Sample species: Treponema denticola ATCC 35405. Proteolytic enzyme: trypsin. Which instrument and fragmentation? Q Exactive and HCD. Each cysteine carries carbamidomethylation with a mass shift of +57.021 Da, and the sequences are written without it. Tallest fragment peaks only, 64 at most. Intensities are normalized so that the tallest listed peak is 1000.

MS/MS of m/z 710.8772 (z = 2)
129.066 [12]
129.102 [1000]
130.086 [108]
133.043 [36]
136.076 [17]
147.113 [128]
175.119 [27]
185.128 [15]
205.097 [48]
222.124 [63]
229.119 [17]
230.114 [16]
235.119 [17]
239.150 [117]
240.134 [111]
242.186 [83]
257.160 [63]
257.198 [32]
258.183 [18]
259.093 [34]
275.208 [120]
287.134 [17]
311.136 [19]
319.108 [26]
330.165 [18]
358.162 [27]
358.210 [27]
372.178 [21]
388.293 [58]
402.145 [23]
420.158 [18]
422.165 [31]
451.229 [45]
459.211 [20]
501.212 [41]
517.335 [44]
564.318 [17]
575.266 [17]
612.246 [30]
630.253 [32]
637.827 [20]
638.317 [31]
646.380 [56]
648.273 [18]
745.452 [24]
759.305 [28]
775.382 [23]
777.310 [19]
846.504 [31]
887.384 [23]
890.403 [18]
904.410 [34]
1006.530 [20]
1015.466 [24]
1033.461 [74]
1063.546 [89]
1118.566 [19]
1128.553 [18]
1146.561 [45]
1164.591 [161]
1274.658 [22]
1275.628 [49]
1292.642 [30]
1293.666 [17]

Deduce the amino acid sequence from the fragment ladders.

Precursor at m/z 710.8772 and 2+, hence neutral mass 1419.740 Da.

In the y series, reading runs from the C-terminus and begins at water plus a proton (19.018):
y1 147.113: +128.095 = K
y2 275.208: +128.095 = K
y3 388.293: +113.085 = L/I
y4 517.335: +129.042 = E
y5 646.380: +129.045 = E
y6 745.452: +99.072 = V
y7 846.504: +101.052 = T
y8 1006.530: +160.026 = C(+57.02)
y9 1063.546: +57.016 = G
y10 1164.591: +101.045 = T
y11 1292.642: +128.051 = Q
Between the last y ion and the whole peptide (MH+): 128.11 = K

With a proton (1.007) as the starting point, the b ladder from the N-terminus reads:
b2 257.160: +256.153 = a gap, perhaps K + Q
b3 358.210: +101.050 = T
b5 575.266: +217.056 = a gap, perhaps C(+57.02) + G
b7 775.382: +200.116 = a gap, perhaps L/I + S, or T + V
b8 904.410: +129.028 = E
b9 1033.461: +129.051 = E
b10 1146.561: +113.100 = L/I
b11 1274.658: +128.097 = K
Mass difference, last b ion to MH+ minus H2O: 128.08 = K

Record: peptide KQTGCTVEELKK, matched; mass 1419.739 Da, calculated. Note that the steps do not separate L from I.

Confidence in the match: high
Identified fragments: 129.102 is y1-H2O, 1164.591 is y10, 147.113 is y1, 275.208 is y2, 239.150 is b2-H2O, 240.134 is b2-NH3, 130.086 is y1-NH3, 1063.546 is y9, 242.186 is internal-LK, 1033.461 is b9, 257.160 is b2, 388.293 is y3, 646.380 is y5, 1275.628 is y11-NH3, 1146.561 is b10, 517.335 is y4, 133.043 is imm. C(cam), 904.410 is b8, 259.093 is internal-EE, 257.198 is y2-H2O, 638.317 is y11-NH3^2, 846.504 is y7, 1292.642 is y11, 358.210 is b3, 358.162 is internal-VEE, 319.108 is internal-TGC, 745.452 is y6, 1015.466 is b9-H2O, 887.384 is b8-NH3, 775.382 is b7, 1274.658 is b11, 372.178 is internal-EEL, 1006.530 is y8, 637.827 is b11^2, 459.211 is internal-TVEE, 1128.553 is b10-H2O, 420.158 is internal-TGCT, 258.183 is y2-NH3, 330.165 is internal-TVE, 575.266 is b5, 287.134 is internal-QTG, 229.119 is internal-VE, 230.114 is internal-QT